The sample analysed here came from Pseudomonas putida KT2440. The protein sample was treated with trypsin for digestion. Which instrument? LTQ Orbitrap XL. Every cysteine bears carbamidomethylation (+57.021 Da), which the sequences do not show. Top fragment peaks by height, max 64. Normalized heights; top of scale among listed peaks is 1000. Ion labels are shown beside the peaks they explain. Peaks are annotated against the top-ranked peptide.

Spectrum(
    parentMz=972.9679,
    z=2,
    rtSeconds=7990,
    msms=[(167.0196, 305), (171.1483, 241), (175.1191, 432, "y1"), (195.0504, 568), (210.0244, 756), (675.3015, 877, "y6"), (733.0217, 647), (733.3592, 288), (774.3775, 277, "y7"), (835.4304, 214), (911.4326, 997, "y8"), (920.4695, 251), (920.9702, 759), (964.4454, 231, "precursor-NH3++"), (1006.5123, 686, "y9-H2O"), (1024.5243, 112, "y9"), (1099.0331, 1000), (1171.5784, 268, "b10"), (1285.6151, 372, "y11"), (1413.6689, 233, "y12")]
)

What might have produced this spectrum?
FNAQAQNFIHVAAENDR
Assignment confidence: 90%

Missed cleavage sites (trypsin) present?
It has none.

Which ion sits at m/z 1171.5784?
m/z 1171.5784 is labelled b10, which refers to the first 10 residues (FNAQAQNFIH), charge 1+.